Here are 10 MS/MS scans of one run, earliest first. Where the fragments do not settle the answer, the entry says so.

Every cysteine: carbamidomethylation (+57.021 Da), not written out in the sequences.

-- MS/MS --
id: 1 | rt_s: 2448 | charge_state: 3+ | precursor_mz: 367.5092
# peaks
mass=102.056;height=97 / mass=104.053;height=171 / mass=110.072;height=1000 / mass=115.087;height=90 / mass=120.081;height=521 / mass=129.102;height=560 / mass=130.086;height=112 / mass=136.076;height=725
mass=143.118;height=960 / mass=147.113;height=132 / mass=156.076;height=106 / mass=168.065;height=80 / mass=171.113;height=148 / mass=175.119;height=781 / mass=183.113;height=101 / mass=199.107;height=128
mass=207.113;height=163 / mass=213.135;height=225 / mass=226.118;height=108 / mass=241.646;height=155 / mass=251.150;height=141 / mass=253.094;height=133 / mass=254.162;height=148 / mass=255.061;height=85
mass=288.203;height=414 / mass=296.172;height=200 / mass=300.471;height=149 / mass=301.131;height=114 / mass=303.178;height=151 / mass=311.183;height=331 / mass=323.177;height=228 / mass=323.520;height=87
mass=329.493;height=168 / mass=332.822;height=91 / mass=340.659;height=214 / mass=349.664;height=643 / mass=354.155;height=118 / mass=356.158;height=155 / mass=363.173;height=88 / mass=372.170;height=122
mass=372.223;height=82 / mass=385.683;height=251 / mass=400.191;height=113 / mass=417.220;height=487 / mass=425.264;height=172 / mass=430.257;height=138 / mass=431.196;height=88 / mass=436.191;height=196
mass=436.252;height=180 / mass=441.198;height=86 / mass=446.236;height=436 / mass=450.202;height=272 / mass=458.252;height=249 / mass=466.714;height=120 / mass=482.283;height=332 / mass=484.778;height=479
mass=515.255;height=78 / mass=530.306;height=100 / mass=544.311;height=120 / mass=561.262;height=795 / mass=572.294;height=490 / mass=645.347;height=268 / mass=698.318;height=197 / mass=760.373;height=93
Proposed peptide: NPEDYGHLR - firm, 99%
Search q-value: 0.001; Specificity: one end was not made by the enzyme
Fragment assignments: [(175.12, "y1"), (288.20, "y2"), (425.26, "y3"), (213.14, "y3++"), (482.28, "y4"), (241.65, "y4++"), (645.35, "y5"), (323.18, "y5++"), (760.37, "y6"), (329.49, "y8+++"), (102.06, "E immonium"), (110.07, "H immonium"), (136.08, "Y immonium")]

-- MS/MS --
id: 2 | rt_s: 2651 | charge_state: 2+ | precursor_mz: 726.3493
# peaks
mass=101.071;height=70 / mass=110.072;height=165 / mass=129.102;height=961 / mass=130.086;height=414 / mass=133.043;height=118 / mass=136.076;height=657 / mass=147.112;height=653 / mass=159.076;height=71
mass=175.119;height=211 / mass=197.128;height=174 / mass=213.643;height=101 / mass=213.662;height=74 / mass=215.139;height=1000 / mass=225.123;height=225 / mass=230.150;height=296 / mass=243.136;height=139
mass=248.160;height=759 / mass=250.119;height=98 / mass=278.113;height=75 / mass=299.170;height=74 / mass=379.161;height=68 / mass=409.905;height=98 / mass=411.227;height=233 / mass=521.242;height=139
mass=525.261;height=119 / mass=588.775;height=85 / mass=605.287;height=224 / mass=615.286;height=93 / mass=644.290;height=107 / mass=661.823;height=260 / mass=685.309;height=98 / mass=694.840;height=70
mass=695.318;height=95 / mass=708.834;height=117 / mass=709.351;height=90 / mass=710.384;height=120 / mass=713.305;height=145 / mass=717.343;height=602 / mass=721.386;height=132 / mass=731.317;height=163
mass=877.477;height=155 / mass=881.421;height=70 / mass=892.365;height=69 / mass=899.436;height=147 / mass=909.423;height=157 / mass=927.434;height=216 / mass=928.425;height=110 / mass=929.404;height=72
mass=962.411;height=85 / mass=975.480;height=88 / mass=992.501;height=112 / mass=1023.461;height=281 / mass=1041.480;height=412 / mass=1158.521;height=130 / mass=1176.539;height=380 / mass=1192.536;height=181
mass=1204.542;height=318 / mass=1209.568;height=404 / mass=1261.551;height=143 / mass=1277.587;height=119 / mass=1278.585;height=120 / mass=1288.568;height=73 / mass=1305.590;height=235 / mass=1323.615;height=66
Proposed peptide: not identified

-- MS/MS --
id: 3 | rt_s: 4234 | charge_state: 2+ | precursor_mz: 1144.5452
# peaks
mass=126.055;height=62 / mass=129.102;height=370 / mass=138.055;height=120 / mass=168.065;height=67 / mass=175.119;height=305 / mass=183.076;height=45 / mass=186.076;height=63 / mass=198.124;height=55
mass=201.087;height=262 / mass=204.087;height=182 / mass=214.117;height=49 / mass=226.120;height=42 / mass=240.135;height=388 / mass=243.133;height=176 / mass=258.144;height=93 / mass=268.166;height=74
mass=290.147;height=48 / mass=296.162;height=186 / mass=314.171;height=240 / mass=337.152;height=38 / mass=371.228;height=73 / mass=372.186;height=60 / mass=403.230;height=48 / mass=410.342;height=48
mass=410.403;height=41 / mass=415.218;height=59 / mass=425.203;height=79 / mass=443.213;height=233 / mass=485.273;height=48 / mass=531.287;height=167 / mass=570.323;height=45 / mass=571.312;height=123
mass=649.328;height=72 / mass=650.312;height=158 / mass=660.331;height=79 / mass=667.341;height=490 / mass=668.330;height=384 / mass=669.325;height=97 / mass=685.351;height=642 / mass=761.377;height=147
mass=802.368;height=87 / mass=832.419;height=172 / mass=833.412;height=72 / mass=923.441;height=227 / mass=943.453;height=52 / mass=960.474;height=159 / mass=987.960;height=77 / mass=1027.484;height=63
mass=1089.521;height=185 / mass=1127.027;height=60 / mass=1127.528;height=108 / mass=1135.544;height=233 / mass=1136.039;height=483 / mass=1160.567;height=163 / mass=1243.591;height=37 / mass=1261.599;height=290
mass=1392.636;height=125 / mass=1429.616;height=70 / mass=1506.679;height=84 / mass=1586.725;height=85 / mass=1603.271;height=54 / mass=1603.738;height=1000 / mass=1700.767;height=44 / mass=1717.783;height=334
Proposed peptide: EALEKNPNM[Oxidation]TAE[Methyl]QAAEQLDR - fair, 75%
Fragment assignments: [(175.12, "y1"), (290.15, "y2"), (403.23, "y3"), (531.29, "y4"), (660.33, "y5"), (1392.64, "y12"), (1506.68, "y13"), (1603.74, "y14"), (802.37, "y14++"), (1717.78, "y15"), (923.44, "y16++"), (987.96, "y17++"), (201.09, "b2"), (314.17, "b3"), (443.21, "b4"), (571.31, "b5"), (685.35, "b6"), (1127.53, "y10-NH3"), (1586.73, "y14-NH3"), (1700.77, "y15-NH3"), (183.08, "b2-H2O"), (296.16, "b3-H2O"), (425.20, "b4-H2O"), (667.34, "b6-H2O"), (668.33, "b6-NH3"), (415.22, "a4"), (1135.54, "parent-H2O++"), (1136.04, "parent-NH3++"), (240.14, "internal-EK-H2O"), (243.13, "internal-LE"), (258.14, "internal-EK"), (371.23, "internal-LEK"), (372.19, "internal-EKN"), (485.27, "internal-LEKN")]

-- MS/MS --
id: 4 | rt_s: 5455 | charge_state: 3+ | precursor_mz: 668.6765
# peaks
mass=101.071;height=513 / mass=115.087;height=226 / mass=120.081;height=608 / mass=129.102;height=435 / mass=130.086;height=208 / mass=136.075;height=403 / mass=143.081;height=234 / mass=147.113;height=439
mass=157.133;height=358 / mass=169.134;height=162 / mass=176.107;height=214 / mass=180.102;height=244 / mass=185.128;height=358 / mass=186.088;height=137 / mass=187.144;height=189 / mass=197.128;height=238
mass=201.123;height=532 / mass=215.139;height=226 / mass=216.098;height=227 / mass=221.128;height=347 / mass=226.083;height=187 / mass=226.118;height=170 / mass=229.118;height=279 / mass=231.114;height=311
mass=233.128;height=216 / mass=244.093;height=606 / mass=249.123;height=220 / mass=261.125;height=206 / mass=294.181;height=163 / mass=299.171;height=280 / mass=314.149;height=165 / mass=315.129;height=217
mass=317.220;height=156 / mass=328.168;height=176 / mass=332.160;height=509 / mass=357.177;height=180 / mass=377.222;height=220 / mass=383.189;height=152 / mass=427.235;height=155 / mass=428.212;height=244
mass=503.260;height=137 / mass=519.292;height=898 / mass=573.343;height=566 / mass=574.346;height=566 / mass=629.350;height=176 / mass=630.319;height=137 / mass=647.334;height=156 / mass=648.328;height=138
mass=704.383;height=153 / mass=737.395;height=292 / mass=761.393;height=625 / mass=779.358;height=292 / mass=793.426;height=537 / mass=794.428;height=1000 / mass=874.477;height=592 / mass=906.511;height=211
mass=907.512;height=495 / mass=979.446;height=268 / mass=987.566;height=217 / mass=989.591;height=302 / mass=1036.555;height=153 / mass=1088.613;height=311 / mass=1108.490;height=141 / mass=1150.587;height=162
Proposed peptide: AAQPYTDAANAHYSILGLK - fair, 70%
Fragment assignments: [(147.11, "y1"), (317.22, "y3"), (629.35, "y12++"), (737.40, "y14++"), (143.08, "b2"), (129.10, "y1-H2O"), (130.09, "y1-NH3"), (779.36, "b15-NH3++"), (115.09, "a2"), (101.07, "Q immonium"), (136.08, "Y immonium")]

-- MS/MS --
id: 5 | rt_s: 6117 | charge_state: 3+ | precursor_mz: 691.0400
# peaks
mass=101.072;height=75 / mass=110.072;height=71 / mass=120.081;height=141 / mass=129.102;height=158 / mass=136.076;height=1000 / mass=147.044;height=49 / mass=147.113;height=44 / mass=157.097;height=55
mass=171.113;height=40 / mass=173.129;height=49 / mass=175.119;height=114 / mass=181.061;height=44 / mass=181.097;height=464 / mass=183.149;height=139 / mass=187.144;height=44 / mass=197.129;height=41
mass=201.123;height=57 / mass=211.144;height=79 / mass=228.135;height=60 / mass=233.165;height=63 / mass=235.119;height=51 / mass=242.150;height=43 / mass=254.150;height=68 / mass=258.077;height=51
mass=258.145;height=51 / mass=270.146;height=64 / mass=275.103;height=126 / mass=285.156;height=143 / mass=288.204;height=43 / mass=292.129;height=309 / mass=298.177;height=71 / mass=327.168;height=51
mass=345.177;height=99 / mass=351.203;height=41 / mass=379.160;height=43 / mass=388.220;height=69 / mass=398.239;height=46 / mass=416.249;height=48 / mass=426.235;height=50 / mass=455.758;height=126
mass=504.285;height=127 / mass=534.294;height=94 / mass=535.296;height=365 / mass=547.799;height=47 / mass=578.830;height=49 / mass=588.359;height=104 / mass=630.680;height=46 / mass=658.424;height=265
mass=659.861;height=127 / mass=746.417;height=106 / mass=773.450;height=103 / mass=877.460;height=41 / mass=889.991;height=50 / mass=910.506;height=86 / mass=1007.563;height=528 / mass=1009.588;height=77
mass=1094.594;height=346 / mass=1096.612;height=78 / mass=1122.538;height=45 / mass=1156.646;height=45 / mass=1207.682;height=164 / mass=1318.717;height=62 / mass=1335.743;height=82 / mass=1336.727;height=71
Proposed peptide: YQSSLGVQLSPHDGSLLLR as its M+1 isotope - firm, 99%
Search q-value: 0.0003
Fragment assignments: [(175.12, "y1"), (288.20, "y2"), (658.42, "y6"), (773.45, "y7"), (910.51, "y8"), (455.76, "y8++"), (1007.56, "y9"), (504.29, "y9++"), (1094.59, "y10"), (547.80, "y10++"), (1207.68, "y11"), (1335.74, "y12"), (746.42, "y14++"), (889.99, "y17++"), (292.13, "b2"), (379.16, "b3"), (1318.72, "y12-NH3"), (659.86, "y12-NH3++"), (275.10, "b2-NH3"), (129.10, "internal-GV-CO"), (157.10, "internal-GV"), (171.11, "internal-LG"), (173.13, "internal-SL-CO"), (201.12, "internal-SL"), (228.14, "internal-VQ"), (235.12, "internal-PH"), (242.15, "internal-QL"), (258.15, "internal-SLG"), (285.16, "internal-GVQ"), (298.18, "internal-LSP"), (345.18, "internal-SSLG"), (398.24, "internal-LGVQ"), (426.24, "internal-QLSP"), (101.07, "Q immonium"), (110.07, "H immonium"), (136.08, "Y immonium")]

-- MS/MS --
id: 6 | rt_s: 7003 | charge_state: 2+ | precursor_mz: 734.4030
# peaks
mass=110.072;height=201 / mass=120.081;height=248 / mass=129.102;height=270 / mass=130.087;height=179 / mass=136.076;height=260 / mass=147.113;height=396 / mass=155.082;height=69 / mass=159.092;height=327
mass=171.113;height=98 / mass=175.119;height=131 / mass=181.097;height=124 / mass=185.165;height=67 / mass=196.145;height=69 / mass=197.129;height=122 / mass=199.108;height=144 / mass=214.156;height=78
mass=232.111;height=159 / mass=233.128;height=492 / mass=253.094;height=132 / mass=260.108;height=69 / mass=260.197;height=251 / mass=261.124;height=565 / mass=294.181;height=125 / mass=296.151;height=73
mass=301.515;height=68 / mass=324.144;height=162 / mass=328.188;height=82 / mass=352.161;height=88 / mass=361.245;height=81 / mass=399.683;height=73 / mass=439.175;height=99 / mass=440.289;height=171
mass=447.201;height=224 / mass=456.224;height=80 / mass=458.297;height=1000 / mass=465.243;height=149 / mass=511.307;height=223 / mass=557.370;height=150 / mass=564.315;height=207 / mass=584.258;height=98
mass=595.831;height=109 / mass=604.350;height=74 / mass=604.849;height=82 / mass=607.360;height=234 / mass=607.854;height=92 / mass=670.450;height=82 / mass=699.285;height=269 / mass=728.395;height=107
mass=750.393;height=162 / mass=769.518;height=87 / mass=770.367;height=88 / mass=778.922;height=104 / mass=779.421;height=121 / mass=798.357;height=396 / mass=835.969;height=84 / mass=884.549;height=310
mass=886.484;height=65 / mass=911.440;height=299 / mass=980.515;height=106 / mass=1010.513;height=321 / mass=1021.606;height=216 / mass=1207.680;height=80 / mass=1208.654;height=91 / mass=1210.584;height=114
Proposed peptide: PYWHDVIVPTIK - firm, 99%
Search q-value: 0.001; Specificity: one end was not made by the enzyme
Fragment assignments: [(147.11, "y1"), (260.20, "y2"), (361.25, "y3"), (458.30, "y4"), (557.37, "y5"), (670.45, "y6"), (769.52, "y7"), (884.55, "y8"), (1021.61, "y9"), (511.31, "y9++"), (1207.68, "y10"), (604.35, "y10++"), (261.12, "b2"), (447.20, "b3"), (584.26, "b4"), (699.29, "b5"), (798.36, "b6"), (399.68, "b6++"), (911.44, "b7"), (456.22, "b7++"), (1010.51, "b8"), (129.10, "y1-H2O"), (130.09, "y1-NH3"), (440.29, "y4-H2O"), (595.83, "y10-NH3++"), (233.13, "a2"), (770.37, "a6"), (171.11, "internal-PT-CO"), (181.10, "internal-PT-H2O"), (197.13, "internal-VP"), (199.11, "internal-PT"), (253.09, "internal-HD"), (296.15, "internal-WH-CO"), (324.14, "internal-WH"), (328.19, "internal-DVI"), (352.16, "internal-HDV"), (439.18, "internal-WHD"), (465.24, "internal-HDVI"), (110.07, "H immonium"), (136.08, "Y immonium"), (159.09, "W immonium"), (604.85, "y10++ iso1")]

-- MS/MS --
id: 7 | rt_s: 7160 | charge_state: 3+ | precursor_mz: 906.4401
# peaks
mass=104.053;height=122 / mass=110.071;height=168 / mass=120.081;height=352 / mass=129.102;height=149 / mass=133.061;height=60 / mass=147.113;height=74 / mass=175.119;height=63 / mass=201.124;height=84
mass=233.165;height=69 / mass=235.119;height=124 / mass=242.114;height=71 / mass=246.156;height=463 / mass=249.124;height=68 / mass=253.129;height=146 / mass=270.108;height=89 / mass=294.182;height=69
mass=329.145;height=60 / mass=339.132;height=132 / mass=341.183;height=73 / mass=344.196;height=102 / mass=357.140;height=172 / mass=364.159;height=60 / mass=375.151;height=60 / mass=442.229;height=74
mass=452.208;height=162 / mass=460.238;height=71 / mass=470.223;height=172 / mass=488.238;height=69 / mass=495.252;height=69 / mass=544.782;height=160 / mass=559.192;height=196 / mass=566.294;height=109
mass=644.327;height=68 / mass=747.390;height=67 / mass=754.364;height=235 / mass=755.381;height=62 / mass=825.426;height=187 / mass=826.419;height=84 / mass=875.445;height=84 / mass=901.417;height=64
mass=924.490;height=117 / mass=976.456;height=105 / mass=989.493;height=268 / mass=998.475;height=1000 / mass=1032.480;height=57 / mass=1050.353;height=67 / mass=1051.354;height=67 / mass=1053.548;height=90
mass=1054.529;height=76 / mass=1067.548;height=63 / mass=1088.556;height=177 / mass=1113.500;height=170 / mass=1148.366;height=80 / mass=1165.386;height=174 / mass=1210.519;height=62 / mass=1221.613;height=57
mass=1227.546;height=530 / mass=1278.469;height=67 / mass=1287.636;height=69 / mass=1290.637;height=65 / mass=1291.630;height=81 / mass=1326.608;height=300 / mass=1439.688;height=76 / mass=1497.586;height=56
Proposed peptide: not identified

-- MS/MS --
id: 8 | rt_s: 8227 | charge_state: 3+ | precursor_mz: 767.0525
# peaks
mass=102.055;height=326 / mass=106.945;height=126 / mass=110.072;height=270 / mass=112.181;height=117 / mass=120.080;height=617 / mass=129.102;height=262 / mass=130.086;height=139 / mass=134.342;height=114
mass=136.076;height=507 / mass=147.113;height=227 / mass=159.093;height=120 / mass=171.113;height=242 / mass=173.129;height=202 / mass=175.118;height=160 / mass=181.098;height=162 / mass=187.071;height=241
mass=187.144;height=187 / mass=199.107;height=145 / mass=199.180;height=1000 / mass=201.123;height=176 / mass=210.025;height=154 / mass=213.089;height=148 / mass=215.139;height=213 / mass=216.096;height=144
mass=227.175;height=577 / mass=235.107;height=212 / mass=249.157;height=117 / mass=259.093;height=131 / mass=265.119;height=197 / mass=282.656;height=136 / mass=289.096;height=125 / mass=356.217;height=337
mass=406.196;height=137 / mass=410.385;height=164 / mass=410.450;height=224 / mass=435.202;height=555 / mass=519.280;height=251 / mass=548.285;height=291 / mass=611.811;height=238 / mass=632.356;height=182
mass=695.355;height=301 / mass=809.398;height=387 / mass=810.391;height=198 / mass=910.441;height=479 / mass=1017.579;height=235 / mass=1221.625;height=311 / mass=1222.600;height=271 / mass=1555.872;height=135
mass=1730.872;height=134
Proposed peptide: IIEYIGEEEPTLTNFICQK as its M+2 isotope - firm, 99%
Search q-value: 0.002
Fragment assignments: [(147.11, "y1"), (435.20, "y3"), (548.29, "y4"), (695.36, "y5"), (809.40, "y6"), (910.44, "y7"), (1221.63, "y10"), (227.18, "b2"), (356.22, "b3"), (519.28, "b4"), (129.10, "y1-H2O"), (130.09, "y1-NH3"), (199.18, "a2"), (171.11, "internal-IG"), (181.10, "internal-PT-H2O"), (187.07, "internal-GE"), (187.14, "internal-TL-CO"), (199.11, "internal-PT"), (215.14, "internal-TL"), (216.10, "internal-TN"), (259.09, "internal-EE"), (289.10, "internal-CQ"), (406.20, "internal-IEY"), (102.06, "E immonium"), (120.08, "F immonium"), (136.08, "Y immonium")]

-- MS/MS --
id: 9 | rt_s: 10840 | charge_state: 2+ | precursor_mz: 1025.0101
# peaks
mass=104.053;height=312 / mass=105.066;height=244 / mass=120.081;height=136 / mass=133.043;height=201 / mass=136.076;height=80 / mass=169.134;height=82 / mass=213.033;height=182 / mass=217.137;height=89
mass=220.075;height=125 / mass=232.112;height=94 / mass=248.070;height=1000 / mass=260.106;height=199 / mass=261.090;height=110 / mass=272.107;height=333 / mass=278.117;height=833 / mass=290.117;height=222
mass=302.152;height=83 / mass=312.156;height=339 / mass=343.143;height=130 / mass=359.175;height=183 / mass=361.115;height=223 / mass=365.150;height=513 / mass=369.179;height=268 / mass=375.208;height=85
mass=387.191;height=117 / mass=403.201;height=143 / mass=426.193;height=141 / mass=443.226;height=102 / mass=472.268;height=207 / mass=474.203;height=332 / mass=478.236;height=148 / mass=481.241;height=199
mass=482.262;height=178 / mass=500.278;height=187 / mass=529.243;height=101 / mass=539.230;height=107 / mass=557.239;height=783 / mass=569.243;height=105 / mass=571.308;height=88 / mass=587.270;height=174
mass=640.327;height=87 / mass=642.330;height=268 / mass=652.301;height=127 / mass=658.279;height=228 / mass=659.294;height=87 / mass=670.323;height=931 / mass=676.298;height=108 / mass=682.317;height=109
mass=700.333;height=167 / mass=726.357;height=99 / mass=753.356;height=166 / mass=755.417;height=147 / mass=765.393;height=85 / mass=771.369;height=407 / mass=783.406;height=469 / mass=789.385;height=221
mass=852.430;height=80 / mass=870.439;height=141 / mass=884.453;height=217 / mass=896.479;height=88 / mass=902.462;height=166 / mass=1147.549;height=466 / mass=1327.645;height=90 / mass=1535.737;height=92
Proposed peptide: ASMIN[Deamidated]GTLLPVDGGMIISCV - good, 85%
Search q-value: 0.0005
Fragment assignments: [(278.12, "y2"), (365.15, "y3"), (478.24, "y4"), (1147.55, "y11"), (290.12, "b3"), (403.20, "b4"), (676.30, "b7"), (789.39, "b8"), (902.46, "b9"), (260.11, "y2-H2O"), (272.11, "b3-H2O"), (557.24, "b6-H2O"), (771.37, "b8-H2O"), (884.45, "b9-H2O"), (375.21, "a4"), (302.15, "internal-GMI"), (312.16, "internal-PVD"), (359.18, "internal-GGMI"), (361.12, "internal-DGGM"), (369.18, "internal-PVDG"), (387.19, "internal-IN[Deamidated]GT"), (104.05, "M immonium"), (133.04, "C(cam) immonium")]

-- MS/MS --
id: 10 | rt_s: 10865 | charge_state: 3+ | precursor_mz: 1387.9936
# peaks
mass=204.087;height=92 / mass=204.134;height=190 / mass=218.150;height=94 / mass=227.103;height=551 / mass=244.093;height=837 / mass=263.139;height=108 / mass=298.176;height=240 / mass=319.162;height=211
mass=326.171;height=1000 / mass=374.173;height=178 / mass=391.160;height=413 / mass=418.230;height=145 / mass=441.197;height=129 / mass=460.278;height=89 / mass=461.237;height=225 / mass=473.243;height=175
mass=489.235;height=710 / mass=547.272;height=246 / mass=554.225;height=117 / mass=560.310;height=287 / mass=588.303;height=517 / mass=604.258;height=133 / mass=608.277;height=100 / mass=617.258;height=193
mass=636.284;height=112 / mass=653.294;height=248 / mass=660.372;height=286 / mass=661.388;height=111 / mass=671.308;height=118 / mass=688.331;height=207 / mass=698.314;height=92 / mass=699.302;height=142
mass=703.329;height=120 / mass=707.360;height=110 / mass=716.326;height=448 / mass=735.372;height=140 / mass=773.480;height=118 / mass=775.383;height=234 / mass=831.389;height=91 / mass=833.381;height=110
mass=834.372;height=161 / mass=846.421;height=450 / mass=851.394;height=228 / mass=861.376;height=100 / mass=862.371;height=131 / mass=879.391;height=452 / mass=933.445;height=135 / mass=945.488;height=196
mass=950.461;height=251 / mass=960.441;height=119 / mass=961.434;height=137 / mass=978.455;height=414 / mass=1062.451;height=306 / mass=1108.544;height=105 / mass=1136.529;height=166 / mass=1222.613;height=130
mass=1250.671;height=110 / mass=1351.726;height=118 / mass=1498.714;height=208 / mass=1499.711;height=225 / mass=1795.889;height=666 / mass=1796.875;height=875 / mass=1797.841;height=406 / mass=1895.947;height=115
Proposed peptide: FGELRDDNDPNCTYEGDNNVLLQQTSNYLLSLLEAK as its M+3 isotope - tentative, 50%
Fragment assignments: [(218.15, "y2"), (460.28, "y4"), (773.48, "y7"), (833.38, "b7"), (1062.45, "b9")]

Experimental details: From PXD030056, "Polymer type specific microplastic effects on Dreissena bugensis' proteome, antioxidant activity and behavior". Biological source: Dreissena rostriformis bugensis. The sample: material: digestive gland. Cleavage enzyme: trypsin. Tandem mass spectra were obtained on Q Exactive HF-X.